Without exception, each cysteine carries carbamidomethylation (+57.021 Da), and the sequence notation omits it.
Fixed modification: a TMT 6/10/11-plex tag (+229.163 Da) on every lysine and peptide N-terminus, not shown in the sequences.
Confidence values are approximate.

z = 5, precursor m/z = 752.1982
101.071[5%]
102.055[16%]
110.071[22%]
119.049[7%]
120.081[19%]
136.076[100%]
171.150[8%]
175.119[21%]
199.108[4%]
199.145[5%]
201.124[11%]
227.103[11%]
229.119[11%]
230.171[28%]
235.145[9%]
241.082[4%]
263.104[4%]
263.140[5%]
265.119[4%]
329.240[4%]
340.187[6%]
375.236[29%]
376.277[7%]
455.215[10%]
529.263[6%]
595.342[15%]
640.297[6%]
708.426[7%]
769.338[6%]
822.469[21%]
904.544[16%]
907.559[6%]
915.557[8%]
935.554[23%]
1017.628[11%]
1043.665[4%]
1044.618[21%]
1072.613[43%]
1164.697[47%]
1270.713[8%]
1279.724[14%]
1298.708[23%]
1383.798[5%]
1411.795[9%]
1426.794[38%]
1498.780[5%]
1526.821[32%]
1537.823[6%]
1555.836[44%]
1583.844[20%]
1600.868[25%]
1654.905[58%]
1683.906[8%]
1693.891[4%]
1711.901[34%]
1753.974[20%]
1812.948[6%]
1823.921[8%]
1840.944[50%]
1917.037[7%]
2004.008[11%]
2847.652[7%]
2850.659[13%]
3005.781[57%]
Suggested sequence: VEHINLHPELDGQEYVVEFDFLGKDSIR
Probability: 99%
Modifications: only the fixed ones
Theoretical neutral mass: 3755.9565 Da
Precursor error: -0.5 ppm
From protein: DNA topoisomerase 1 (TOP1, P11387)
Position in protein: 509-536
Species: Homo sapiens
Neutral mass: 3755.955 Da
Labelled peaks: 101.07 = imm Q; 102.06 = imm E; 110.07 = imm H; 120.08 = imm F; 136.08 = imm Y; 171.15 = int(VV-CO); 175.12 = y_1; 199.11 = int(PE-CO); 199.15 = int(VV); 201.12 = int(SI); 227.10 = int(PE); 229.12 = int(LD); 230.17 = cleaved tag; 235.15 = int(YV-CO); 263.10 = int(FD); 263.14 = int(YV); 329.24 = b_1; 340.19 = int(PEL); 375.24 = y_3; 455.22 = int(PELD); 595.34 = b_3; 640.30 = int(PELDGQ); 708.43 = b_4; 822.47 = b_5; 904.54 = y_6; 907.56 = a_6; 935.55 = b_6; 1017.63 = y_7; 1044.62 = a_7; 1072.61 = b_7; 1164.70 = y_8; 1270.71 = a_9; 1279.72 = y_9; 1298.71 = b_9; 1383.80 = a_10; 1411.80 = b_10; 1426.79 = y_10; 1526.82 = b_11; 1537.82 = y_11-H2O; 1555.84 = y_11; 1583.84 = b_12; 1654.91 = y_12; 1683.91 = a_13; 1693.89 = b_13-H2O; 1711.90 = b_13; 1753.97 = y_13; 1812.95 = a_14; 1823.92 = b_14-NH3; 1840.94 = b_14; 1917.04 = y_14; 2004.01 = b_15

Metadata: Taxonomy: Homo sapiens. Experimental condition: strain: iPSC line with NKX2-1 GFP and SFTPC tdTomato reporters; material: iPSC-derived alveolar epithelial type 2 cells; genotype: doxycycline-inducible KRAS G12D in AAVS1; extract: whole proteome; tmt mix: doxycycline vs vehicle. The protein sample was treated with trypsin for digestion. The peptides were measured on Q Exactive HF-X. Where isotope peaks gave a fragment's charge, it was converted to its singly charged m/z.